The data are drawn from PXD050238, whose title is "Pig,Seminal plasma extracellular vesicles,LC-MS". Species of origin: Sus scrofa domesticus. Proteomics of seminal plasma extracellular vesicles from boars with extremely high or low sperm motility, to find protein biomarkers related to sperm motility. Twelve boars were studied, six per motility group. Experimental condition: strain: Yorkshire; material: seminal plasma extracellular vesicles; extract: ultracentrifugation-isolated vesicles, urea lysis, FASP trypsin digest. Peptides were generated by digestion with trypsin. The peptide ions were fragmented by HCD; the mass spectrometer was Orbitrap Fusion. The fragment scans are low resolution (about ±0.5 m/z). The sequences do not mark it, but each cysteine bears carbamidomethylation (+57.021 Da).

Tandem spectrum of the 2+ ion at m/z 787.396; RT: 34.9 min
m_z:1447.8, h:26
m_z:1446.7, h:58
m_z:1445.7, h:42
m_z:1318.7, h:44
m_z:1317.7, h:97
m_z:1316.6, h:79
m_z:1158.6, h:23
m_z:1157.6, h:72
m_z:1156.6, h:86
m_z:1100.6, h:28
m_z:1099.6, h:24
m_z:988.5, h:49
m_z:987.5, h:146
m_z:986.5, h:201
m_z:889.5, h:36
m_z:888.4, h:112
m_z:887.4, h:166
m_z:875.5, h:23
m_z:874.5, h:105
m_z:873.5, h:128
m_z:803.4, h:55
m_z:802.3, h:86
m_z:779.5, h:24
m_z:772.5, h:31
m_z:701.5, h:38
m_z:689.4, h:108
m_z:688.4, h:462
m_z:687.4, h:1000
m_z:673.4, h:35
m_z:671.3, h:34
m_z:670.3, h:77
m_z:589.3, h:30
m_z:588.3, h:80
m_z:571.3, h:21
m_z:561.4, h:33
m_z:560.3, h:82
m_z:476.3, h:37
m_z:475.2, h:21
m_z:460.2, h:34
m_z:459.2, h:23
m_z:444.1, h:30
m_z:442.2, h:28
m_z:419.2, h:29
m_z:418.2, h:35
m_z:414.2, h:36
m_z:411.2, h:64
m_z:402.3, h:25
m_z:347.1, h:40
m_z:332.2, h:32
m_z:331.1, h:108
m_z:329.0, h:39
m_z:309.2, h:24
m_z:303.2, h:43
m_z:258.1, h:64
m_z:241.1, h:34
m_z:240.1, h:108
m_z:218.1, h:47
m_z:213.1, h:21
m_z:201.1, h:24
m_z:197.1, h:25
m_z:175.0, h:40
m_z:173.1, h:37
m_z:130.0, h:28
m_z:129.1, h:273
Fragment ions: {"175.0": "y1 +R", "419.2": "y3 +PF", "476.3": "y4 +G", "687.4": "y6 +PN", "802.3": "y7 +D", "873.5": "y8 +A", "986.5": "y9 +L", "1099.6": "y10 +I", "1156.6": "y11 +G", "1316.6": "y12 +C", "1445.7": "y13 +E", "258.1": "b2 +KE", "418.2": "b3 +C", "475.2": "b4 +G", "588.3": "b5 +I", "701.5": "b6 +L", "772.5": "b7 +A", "887.4": "b8 +D", "459.2": "y4-NH3", "670.3": "y6-NH3", "240.1": "b2-H2O", "571.3": "b5-NH3", "560.3": "a5", "673.4": "a6", "589.3": "b5 13C", "671.3": "y6-NH3 13C", "688.4": "y6 13C", "803.4": "y7 13C", "888.4": "b8 13C", "987.5": "y9 13C", "1157.6": "y11 13C"}
Match: KECGILADPNGPFR [0.99]
Modified residues: only the fixed ones
Bonds covered: 11 of 13
Residues whose order the peaks leave open: P9-N10, P12-F13